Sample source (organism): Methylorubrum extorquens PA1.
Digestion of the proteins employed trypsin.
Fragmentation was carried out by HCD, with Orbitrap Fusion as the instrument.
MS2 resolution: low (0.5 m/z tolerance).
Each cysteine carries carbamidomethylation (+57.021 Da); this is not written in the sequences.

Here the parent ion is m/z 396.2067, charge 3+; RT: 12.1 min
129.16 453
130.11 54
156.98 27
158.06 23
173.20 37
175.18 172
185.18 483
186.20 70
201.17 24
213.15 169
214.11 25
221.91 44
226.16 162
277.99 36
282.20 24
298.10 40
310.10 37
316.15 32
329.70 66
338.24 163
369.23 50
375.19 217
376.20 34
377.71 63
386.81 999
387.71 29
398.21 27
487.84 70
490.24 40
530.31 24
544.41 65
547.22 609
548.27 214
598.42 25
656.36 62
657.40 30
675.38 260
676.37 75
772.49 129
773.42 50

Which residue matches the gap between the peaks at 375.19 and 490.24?
It works out to 115.05, which fits aspartate (D) (residue mass 115.03).

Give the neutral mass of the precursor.
It comes to 1185.598 Da, via (m/z − 1.00728) × 3.

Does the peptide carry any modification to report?
No, none.

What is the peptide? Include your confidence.
VLSDPKGDAER (confidence 99%)

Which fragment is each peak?
175.18 y1 | 375.19 y3 | 490.24 y4 | 547.22 y5 | 675.38 y6 | 338.24 y6(2+) | 226.16 y6(3+) | 772.49 y7 | 386.81 y7(2+) | 487.84 y9(2+) | 544.41 y10(2+) | 213.15 b2 | 282.20 b3-H2O | 185.18 a2 | 376.20 y3 M+1 | 548.27 y5 M+1 | 676.37 y6 M+1 | 773.42 y7 M+1